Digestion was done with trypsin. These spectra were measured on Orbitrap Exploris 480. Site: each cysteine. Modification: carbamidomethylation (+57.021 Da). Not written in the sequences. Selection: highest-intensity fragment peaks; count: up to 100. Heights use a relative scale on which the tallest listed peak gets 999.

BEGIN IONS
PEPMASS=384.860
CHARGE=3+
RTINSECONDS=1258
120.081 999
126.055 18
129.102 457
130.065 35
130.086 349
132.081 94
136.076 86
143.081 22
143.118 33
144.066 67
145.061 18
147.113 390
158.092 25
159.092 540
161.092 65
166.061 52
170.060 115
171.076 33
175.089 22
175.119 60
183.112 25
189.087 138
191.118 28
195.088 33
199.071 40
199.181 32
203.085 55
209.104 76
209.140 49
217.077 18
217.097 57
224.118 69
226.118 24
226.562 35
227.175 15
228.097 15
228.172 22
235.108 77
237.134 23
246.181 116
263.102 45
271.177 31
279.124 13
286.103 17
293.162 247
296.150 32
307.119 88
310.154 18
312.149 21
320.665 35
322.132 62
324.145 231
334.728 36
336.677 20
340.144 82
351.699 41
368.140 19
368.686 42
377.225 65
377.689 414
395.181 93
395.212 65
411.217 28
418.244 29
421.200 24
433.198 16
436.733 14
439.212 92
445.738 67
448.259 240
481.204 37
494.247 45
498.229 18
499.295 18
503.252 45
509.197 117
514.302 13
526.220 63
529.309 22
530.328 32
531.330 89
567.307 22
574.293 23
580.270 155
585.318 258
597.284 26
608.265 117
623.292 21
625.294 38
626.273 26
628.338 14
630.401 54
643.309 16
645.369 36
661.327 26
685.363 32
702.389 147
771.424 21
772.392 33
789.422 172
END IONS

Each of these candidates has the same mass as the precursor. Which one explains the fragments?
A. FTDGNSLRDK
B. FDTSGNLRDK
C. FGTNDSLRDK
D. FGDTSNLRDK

The answer is B. b and y ions matched in the spectrum: 6 for A, 11 for B, 4 for C and 5 for D.

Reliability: 99%
Peak assignments:
120.081  imm(F)
129.102  y1-H2O
147.113  y1
130.086  y1-NH3
789.422  y7
702.389  y6
531.330  y4
235.108  a2
445.738  y8++
395.212  y7++
263.102  b2
494.247  y9-H2O++
503.252  y9++
351.699  y6++
645.369  y5
772.392  y7-NH3
685.363  y6-NH3
418.244  y3
628.338  y5-NH3
436.733  y8-H2O++
514.302  y4-NH3